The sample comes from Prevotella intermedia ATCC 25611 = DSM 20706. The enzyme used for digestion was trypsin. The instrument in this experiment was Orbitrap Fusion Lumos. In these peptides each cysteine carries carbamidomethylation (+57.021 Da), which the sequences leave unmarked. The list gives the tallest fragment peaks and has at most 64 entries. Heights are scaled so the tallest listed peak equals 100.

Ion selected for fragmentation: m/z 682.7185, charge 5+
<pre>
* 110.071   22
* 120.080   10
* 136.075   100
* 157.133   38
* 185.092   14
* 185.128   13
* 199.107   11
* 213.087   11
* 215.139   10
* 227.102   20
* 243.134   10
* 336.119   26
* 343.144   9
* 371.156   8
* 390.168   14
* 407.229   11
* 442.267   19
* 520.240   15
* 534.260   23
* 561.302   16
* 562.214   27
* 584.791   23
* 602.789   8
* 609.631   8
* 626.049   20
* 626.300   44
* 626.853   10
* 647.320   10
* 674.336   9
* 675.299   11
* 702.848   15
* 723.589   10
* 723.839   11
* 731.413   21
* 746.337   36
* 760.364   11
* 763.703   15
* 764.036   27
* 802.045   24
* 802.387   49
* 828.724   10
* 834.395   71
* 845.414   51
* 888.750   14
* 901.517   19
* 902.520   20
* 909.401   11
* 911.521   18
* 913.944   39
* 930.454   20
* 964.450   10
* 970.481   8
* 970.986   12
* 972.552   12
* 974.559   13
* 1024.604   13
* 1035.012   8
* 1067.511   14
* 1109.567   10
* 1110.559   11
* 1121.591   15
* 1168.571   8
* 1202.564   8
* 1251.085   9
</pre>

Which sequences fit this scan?
- AIYGDPEYPDGYEIHGIDISHHQGNVNWGR: confident, 99%

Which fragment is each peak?
Imm-H: 110.071
Imm-Y: 136.075
a2: 157.133
int. DP-CO: 185.092
b2: 185.128
int. PE-CO: 199.107
int. DP: 213.087
int. EI-CO: 215.139
int. PE: 227.102
int. EI: 243.134
int. YGD: 336.119
int. PEY: 390.168
b5: 520.240
y9²⁺: 534.260
int. PDGYE: 562.214
y10²⁺: 602.789
y16³⁺: 609.631
y17³⁺: 647.320
int. PDGYEI: 675.299
y12²⁺: 702.848
b7: 746.337
y13²⁺: 760.364
y20³⁺: 763.703
y20³⁺+i: 764.036
y21³⁺: 802.045
y22³⁺: 834.395
y15²⁺: 845.414
y23³⁺: 888.750
b8: 909.401
y16²⁺: 913.944
y8: 930.454
y17²⁺: 970.481
y17²⁺+i: 970.986
y18²⁺: 1035.012
y9: 1067.511
y21²⁺: 1202.564
y22²⁺: 1251.085

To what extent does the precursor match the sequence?
The calculated m/z is 682.7182, so the error is +0.4 ppm.

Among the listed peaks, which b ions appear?
b2, b5, b7 and b8.